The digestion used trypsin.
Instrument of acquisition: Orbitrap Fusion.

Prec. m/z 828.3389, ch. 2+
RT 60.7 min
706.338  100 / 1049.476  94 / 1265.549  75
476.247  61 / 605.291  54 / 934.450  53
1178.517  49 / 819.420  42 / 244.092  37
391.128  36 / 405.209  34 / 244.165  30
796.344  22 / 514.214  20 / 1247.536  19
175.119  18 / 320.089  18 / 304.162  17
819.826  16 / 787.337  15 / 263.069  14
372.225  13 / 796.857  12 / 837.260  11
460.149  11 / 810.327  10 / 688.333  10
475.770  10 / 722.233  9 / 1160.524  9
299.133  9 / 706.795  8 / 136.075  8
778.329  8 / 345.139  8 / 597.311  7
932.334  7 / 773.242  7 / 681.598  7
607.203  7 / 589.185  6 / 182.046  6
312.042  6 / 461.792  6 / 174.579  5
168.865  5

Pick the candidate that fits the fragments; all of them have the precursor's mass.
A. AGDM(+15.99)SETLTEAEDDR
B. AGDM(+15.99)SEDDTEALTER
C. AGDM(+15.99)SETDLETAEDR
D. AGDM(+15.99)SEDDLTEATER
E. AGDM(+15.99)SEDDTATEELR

AGDM(+15.99)SEDDLTEATER, option D. Number of matched b and y ions: 8 for A, 14 for B, 8 for C, 17 for D and 12 for E.

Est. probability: 0.99
Explained peaks:
y1 +R: 175.119
y2 +E: 304.162
y3 +T: 405.209
y4 +A: 476.247
y5 +E: 605.291
y6 +T: 706.338
y7 +L: 819.420
y8 +D: 934.450
y9 +D: 1049.476
y10 +E: 1178.517
y11 +S: 1265.549
y12 2+ +M(+15.99): 706.795
b3 +AGD: 244.092
b4 +M(+15.99): 391.128
b6 +SE: 607.203
b7 +D: 722.233
b8 +D: 837.260
y6-H2O: 688.333
y11-H2O: 1247.536
b5-H2O: 460.149
b9-H2O: 932.334
precursor-CH4SO 2+: 796.344
precursor-NH3 2+: 819.826
internal-DM(+15.99): 263.069
internal-GDM(+15.99): 320.089